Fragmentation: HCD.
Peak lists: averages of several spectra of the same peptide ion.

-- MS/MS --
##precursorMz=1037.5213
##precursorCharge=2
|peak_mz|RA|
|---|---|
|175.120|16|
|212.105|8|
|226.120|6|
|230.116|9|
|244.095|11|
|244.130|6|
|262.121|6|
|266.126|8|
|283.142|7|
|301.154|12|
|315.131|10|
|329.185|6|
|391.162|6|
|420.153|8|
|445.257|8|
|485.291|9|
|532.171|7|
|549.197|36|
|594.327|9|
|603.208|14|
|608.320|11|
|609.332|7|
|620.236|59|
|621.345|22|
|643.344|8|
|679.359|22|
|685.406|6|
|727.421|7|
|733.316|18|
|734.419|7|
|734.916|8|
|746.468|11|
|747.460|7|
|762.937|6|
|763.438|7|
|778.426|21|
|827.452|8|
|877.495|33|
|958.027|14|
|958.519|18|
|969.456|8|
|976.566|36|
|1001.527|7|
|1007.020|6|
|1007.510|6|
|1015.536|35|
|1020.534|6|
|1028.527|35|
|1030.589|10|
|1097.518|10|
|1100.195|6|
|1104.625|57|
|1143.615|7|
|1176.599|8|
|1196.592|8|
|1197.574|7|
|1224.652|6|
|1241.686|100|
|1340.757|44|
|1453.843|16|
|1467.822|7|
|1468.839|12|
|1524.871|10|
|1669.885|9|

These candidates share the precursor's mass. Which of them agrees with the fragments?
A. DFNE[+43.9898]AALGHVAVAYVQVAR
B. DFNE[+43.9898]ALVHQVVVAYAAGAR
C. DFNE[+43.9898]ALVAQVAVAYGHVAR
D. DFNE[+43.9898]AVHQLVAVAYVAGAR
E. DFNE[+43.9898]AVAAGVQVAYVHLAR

Answer: B (DFNE[+43.9898]ALVHQVVVAYAAGAR). The number of matched b and y ions is 6 for A, 16 for B, 8 for C, 9 for D and 5 for E.

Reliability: confident, 99%
Peak annotations: 175.12 [y1+], 445.26 [y5+], 608.32 [y6+], 679.36 [y7+], 778.43 [y8+], 877.50 [y9+], 976.57 [y10+], 1104.63 [y11+], 1241.69 [y12+], 621.35 [y12++], 1340.76 [y13+], 1453.84 [y14+], 727.42 [y14++], 1524.87 [y15+], 762.94 [y15++], 1197.57 [b10+], 1224.65 [y12-NH3+], 532.17 [b4-H2O+], 603.21 [b5-H2O+], 1028.53 [parent-H2O++], 262.12 [int FN], 266.13 [int HQ], 609.33 [y6+ isotope], 763.44 [y15++ isotope]